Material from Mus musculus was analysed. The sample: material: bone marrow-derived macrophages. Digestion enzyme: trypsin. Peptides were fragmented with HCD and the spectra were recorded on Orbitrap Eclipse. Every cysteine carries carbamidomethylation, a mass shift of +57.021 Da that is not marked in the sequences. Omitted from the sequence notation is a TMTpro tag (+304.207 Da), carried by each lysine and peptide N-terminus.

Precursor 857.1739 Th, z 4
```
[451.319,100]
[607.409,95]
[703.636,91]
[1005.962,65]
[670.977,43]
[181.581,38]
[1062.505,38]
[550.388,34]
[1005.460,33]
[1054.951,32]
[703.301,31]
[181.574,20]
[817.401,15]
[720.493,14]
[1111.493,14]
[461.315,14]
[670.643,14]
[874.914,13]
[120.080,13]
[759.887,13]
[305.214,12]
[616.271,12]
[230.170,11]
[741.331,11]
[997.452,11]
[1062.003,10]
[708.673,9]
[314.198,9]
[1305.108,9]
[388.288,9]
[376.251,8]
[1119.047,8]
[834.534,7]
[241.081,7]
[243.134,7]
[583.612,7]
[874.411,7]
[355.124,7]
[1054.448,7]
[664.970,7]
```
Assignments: immonium F at 120.08, internal-LE at 243.13, tag ion at 305.21, b3-H3PO4++ at 314.20, y1 at 451.32, b1 at 461.32, y2 at 550.39, y3 at 607.41, b14+++ at 703.30, y4 at 720.49, y5 at 834.53, b12-H3PO4++ at 874.41, b12-H3PO4++ M+1 at 874.91, b14-H3PO4++ at 1005.46, b14-H3PO4++ M+1 at 1005.96, b14++ at 1054.45, b15-H3PO4++ at 1062.00
Likeliest peptide: RPS[+79.9663]FDDRLEDDDFDLIEENLGVK, probability 0.99
Calculated mass: 3424.6685 Da | Matched intensity: 52% | Bond coverage: 7 of 22 | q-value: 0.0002 | Species: Mus musculus | Measured neutral mass: 3424.666 Da | Residues whose order the peaks leave open: P2-D14, L15-E18